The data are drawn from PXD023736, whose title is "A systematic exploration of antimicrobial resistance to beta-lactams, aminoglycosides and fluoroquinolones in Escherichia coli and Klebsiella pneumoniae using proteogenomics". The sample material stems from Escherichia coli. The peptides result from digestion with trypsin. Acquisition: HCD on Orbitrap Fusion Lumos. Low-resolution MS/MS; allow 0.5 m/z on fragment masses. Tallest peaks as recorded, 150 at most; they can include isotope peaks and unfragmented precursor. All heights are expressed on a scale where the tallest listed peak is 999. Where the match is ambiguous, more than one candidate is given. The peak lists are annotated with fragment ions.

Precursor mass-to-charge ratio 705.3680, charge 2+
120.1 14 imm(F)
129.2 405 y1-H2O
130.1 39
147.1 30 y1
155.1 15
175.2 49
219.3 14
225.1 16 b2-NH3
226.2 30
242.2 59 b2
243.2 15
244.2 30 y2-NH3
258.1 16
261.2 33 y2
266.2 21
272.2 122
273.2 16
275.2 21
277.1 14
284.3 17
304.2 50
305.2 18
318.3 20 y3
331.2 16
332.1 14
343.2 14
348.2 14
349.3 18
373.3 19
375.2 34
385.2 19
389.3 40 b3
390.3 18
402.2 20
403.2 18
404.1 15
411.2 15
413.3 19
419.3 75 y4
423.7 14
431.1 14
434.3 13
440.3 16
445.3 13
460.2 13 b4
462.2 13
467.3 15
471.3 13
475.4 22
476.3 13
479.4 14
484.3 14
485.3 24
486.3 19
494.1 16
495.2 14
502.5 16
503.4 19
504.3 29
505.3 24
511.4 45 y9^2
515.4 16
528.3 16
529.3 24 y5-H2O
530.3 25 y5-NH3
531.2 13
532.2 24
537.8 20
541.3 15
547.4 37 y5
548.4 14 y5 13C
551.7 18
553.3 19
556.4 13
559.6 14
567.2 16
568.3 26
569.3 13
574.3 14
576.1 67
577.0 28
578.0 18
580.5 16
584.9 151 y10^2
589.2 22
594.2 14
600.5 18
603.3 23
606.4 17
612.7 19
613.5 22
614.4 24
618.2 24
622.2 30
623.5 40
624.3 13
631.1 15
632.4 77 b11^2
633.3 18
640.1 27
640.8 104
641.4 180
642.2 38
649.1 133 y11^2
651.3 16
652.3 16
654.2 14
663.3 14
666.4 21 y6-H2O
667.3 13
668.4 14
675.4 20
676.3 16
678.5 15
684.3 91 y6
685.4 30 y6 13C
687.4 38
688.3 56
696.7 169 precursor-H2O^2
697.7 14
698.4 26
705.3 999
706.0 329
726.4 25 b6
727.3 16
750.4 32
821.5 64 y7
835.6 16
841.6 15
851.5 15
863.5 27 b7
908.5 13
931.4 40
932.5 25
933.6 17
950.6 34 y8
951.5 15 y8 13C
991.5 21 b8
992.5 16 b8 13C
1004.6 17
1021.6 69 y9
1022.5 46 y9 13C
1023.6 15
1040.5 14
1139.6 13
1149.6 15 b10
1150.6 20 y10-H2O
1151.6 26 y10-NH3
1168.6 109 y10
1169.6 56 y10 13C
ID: IKFAEHHQTGNK
Probability: 99%
PTMs: none; Elemental formula: C62H96N20O18; Calculated mass: 1408.7211 Da; Precursor error: +0.2 ppm; Source protein: Glutamine--tRNA ligase (glnS, Q8X9H8); Protein positions: 194-205; Measured neutral mass: 1408.721 Da; Order taken from the database: none